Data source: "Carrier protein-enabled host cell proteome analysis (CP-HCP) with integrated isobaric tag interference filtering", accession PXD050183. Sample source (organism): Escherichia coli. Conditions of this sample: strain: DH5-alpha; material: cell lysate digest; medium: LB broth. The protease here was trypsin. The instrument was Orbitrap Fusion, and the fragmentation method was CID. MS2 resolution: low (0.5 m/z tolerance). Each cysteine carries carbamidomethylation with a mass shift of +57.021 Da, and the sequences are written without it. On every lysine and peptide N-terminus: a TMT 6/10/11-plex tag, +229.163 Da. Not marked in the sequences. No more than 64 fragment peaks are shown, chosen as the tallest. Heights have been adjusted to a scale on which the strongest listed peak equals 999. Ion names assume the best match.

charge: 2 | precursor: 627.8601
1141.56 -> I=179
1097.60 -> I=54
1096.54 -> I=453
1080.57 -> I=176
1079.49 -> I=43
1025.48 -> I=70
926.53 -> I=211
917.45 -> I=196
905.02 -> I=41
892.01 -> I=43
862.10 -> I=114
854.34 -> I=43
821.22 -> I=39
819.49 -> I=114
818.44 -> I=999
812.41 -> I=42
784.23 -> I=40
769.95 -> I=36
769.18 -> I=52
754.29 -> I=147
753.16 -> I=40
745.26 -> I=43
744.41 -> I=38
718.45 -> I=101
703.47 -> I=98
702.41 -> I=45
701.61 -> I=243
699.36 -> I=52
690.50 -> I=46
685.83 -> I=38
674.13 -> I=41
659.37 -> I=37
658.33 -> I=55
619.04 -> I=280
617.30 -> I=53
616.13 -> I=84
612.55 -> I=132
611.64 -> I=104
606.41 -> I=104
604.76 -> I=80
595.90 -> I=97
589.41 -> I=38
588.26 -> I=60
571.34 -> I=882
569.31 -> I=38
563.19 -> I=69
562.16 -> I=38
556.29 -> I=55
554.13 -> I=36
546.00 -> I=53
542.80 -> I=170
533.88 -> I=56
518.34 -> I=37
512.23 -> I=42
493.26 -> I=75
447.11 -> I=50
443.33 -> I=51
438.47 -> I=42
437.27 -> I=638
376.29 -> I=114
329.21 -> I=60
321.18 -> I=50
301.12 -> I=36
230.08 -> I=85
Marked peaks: 437.27 [y3 +VYR] | 699.36 [y5 +FD] | 812.41 [y6 +L] | 926.53 [y7 +N] | 329.21 [b1 +V] | 443.33 [b2 +N] | 556.29 [b3 +L] | 703.47 [b4 +F] | 818.44 [b5 +D] | 917.45 [b6 +V] | 1080.57 [b7 +Y] | 321.18 [y2-17] | 619.04 [parent-18^2+] | 819.49 [b5 iso1]
Top candidate: VNLFDVYR
Conf.: 99%
PTMs: only the fixed ones | Chemical formula: C56[13C]4H92N13[15N]O15 | Precursor error: +6.8 ppm | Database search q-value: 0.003 | Protein match: Phenylalanine--tRNA ligase beta subunit (pheT, Q8XE32) | Residues: 738-745 | Taxon: Escherichia coli | Precursor neutral mass: 1253.706 Da | Termini: one end was not made by the enzyme